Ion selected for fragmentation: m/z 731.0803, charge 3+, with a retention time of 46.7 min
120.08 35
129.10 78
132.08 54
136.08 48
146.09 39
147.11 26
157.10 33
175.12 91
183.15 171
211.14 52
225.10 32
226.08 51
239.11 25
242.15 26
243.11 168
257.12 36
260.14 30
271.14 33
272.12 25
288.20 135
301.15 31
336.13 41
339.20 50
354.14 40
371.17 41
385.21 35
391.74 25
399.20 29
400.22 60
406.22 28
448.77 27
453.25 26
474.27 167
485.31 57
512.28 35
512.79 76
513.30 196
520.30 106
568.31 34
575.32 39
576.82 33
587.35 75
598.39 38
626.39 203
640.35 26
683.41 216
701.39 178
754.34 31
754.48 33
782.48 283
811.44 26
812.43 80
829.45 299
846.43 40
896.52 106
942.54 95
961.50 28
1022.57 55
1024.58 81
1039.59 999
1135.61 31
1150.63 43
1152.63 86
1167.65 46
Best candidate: KGDVILGVNQQPIQNLGELR
Confidence: 99%
Also possible: none
Modified residues: none | Calculated mass: 2190.2121 Da | Mass error: +3.2 ppm | Intensity explained: 89% | Cleavages seen: 16 of 19 | Neutral mass: 2190.219 Da | Residues the ladder does not order: K1-D3, G17-E18
Explained peaks:
| m/z | ion |
|---|---|
| 129.10 | int GV-CO |
| 157.10 | int GV |
| 175.12 | y1 |
| 183.15 | int PI-CO |
| 211.14 | int PI |
| 242.15 | int IQ |
| 243.11 | int NQ |
| 257.12 | int QQ |
| 271.14 | int GVN |
| 272.12 | int GDV |
| 288.20 | y2 |
| 301.15 | b3 |
| 339.20 | int QPI |
| 371.17 | int NQQ |
| 385.21 | int GDVI |
| 391.74 | b8^2 |
| 399.20 | int GVNQ |
| 400.22 | b4 |
| 406.22 | y7-H2O^2 |
| 448.77 | b9^2 |
| 453.25 | int PIQN |
| 474.27 | y4 |
| 485.31 | a5 |
| 512.79 | b10^2 |
| 513.30 | b5 |
| 520.30 | y9^2 |
| 568.31 | b11-NH3^2 |
| 575.32 | y10-H2O^2 |
| 576.82 | b11^2 |
| 587.35 | y5 |
| 598.39 | a6 |
| 626.39 | b6 |
| 683.41 | b7 |
| 701.39 | y6 |
| 754.48 | a8 |
| 782.48 | b8 |
| 811.44 | y7-H2O |
| 812.43 | y7-NH3 |
| 829.45 | y7 |
| 896.52 | b9 |
| 942.54 | y8 |
| 1022.57 | y9-NH3 |
| 1024.58 | b10 |
| 1039.59 | y9 |
| 1135.61 | b11-NH3 |
| 1150.63 | y10-NH3 |
| 1152.63 | b11 |
| 1167.65 | y10 |

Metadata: For digestion, trypsin was used. The instrument was Q Exactive, and the fragmentation method was HCD.